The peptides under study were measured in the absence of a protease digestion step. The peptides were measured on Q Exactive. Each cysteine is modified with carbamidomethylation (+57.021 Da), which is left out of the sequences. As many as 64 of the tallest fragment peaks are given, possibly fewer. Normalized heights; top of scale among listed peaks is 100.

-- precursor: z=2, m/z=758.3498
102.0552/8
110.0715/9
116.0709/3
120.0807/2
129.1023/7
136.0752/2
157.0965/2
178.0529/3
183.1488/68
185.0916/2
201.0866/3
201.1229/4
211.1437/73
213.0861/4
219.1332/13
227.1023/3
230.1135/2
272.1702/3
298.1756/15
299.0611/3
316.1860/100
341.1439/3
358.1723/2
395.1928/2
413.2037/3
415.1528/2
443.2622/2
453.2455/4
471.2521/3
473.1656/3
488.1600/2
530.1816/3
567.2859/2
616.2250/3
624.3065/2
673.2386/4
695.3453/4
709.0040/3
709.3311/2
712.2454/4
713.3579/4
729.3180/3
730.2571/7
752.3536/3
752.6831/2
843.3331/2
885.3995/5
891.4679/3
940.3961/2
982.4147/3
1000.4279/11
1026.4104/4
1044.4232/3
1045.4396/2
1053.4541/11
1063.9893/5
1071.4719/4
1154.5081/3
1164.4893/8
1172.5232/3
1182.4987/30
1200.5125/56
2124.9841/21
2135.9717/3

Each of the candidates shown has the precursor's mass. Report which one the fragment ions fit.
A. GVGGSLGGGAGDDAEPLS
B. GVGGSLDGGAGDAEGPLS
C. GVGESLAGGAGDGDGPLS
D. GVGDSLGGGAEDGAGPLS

Answer: A
Matched b and y ion counts: 11 for A, 7 for B, 4 for C and 4 for D.

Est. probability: 99%
Fragment assignments: 219.1332 y2+; 316.1860 y3+; 1045.4396 y12+; 157.0965 b2+; 358.1723 b5+; 471.2521 b6+; 713.3579 b10+; 885.3995 b12+; 1000.4279 b13+; 1071.4719 b14+; 1200.5125 b15+; 201.1229 y2-H2O+; 298.1756 y3-H2O+; 453.2455 b6-H2O+; 567.2859 b8-H2O+; 624.3065 b9-H2O+; 695.3453 b10-H2O+; 752.3536 b11-H2O+; 982.4147 b13-H2O+; 1053.4541 b14-H2O+; 1182.4987 b15-H2O+; 129.1023 a2+; 443.2622 a6+; 183.1488 int. PL-CO; 201.0866 int. AE; 211.1437 int. PL; 227.1023 int. EP; 102.0552 imm(E)